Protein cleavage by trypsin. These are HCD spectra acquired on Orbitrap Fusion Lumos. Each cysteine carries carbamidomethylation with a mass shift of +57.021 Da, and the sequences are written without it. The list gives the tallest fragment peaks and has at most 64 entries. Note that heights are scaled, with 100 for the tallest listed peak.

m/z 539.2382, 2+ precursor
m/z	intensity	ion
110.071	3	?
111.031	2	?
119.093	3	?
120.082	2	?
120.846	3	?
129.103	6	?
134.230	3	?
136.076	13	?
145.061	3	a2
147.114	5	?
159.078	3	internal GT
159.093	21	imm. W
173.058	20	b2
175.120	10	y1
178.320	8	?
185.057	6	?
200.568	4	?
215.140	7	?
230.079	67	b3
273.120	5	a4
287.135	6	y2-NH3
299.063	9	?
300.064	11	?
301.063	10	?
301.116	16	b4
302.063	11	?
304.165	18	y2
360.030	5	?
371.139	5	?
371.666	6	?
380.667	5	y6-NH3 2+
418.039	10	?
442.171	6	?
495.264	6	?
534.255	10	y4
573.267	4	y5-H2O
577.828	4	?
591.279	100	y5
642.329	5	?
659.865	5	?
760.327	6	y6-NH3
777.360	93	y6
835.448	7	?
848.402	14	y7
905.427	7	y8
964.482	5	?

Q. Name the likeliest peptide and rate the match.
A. {"DGGAWGTEQ(deam)R": "confident, 99%"}

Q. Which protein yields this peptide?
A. Galectin-1 (LGALS1, P09382), residues 65 to 74.